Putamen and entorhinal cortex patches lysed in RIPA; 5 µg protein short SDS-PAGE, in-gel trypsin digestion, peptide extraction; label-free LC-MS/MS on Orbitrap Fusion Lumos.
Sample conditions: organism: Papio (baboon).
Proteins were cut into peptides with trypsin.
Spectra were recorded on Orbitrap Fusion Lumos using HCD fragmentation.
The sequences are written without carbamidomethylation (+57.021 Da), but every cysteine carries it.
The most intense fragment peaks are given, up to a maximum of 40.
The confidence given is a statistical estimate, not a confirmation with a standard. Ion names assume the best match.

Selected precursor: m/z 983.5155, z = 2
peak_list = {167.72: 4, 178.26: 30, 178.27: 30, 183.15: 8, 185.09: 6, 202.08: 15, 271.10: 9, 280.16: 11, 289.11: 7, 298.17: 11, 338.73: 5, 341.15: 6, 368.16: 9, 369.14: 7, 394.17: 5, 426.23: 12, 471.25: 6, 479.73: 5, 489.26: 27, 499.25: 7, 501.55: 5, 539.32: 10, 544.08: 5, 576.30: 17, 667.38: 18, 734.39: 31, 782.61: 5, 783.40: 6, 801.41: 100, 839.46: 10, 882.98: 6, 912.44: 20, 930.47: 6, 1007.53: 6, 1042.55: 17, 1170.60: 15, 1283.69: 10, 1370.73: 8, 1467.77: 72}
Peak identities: y5 (489.26); y6 (576.30); y8 (801.41); y10 (1042.55); y11 (1170.60); y12 (1283.69); y13 (1370.73); y14 (1467.77); y14^2 (734.39); y16^2 (839.46); y17^2 (882.98); b2 (202.08); b3 (289.11); b5 (499.25); y5-H2O (471.25); y8-H2O (783.40); y9-NH3 (912.44); b3-H2O (271.10); b4-H2O (368.16); b4-NH3 (369.14); int SP (185.09); int SPL-H2O (280.16); int SPL (298.17); int PSIQ (426.23); int PSIQL (539.32); int PSIQLQ (667.38)
Assignment: SNSPLPSIQLQPQSPSASK (confidence 99%)
Mass error: -0.1 ppm
Intensity explained: 79%
Cleavages seen: 10 of 18
Source protein: Protocadherin 1 (PCDH1, A0A2I3M111)
Protein positions: 984-1002
Neutral mass: 1965.016 Da